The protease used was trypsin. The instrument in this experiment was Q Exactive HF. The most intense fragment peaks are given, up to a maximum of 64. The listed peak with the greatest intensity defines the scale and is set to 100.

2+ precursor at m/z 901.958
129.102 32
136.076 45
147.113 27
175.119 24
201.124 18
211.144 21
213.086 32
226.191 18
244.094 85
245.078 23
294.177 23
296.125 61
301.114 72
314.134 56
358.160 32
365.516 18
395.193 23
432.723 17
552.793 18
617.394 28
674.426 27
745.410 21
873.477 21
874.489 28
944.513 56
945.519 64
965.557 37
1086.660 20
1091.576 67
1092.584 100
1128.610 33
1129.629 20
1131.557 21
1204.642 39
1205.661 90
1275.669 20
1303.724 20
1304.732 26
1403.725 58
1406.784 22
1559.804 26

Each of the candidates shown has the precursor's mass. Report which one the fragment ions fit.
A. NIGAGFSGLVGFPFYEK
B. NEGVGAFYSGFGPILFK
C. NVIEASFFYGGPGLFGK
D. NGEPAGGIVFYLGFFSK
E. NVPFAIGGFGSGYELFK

Option: B; peptide: NEGVGAFYSGFGPILFK. Matched b and y ion counts: 1 for A, 11 for B, 1 for C, 2 for D and 2 for E.

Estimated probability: 99%
Peak identities:
129.102  y1-H2O
136.076  imm(Y)
147.113  y1
244.094  b2
294.177  y2
301.114  b3
617.394  y5
674.426  y6
965.557  y9
1128.610  y10
1275.669  y11
1403.725  y13
1559.804  y15